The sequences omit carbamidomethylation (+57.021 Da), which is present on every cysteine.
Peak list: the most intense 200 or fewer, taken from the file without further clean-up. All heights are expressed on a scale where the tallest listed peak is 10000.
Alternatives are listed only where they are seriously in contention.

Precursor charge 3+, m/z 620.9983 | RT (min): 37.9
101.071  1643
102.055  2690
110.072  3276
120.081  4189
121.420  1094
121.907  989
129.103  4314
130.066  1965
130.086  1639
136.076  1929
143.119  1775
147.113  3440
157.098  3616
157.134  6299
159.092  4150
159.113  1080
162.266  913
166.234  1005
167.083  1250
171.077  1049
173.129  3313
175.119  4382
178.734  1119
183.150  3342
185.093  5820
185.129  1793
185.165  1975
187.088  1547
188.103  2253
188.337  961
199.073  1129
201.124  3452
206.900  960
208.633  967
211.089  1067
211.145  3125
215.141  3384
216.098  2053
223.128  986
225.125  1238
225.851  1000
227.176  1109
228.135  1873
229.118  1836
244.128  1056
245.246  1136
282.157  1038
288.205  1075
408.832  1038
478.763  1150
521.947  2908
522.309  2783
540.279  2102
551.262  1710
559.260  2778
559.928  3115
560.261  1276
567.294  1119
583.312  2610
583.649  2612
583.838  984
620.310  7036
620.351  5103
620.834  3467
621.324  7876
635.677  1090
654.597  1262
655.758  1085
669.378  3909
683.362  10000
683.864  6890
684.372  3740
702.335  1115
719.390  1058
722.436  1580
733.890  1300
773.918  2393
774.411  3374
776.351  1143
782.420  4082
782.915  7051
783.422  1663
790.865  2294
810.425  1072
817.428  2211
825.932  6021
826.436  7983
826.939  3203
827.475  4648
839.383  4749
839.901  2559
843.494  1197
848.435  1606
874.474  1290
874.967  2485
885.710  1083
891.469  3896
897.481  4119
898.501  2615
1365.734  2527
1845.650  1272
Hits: {"LPSPTPENKDLFFVTR": "99%"}
Formula: C86H133N21O25; Monoisotopic mass: 1859.9781 Da; Share of listed intensity explained: 34%; Bonds covered: 10 of 15; Source protein: Disabled homolog 2-interacting protein (DAB2IP, Q5VWQ8); Position in protein: 700-715; Taxon: Homo sapiens; Order taken from the database: P6-K9, F13-T15
Assigned peaks: 102.055 [Imm-E], 120.081 [Imm-F], 175.119 [y1], 183.150 [a2], 211.145 [b2], 521.947 [y13³⁺], 522.309 [y4], 540.279 [b10²⁺], 583.312 [y15³⁺], 583.649 [y15³⁺ isotope], 669.378 [y5], 683.362 [y11²⁺], 683.864 [y11²⁺ isotope], 684.372 [y11²⁺ 2nd isotope], 733.890 [y12²⁺], 773.918 [y13-NH3²⁺], 782.420 [y13²⁺], 817.428 [y14-NH3²⁺], 825.932 [y14²⁺], 826.436 [y14²⁺ isotope], 826.939 [y14²⁺ 2nd isotope], 874.474 [y15²⁺], 897.481 [y7], 1365.734 [y11]

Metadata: The sample is from Homo sapiens. Digestion of the proteins employed trypsin. Fragmentation method: HCD.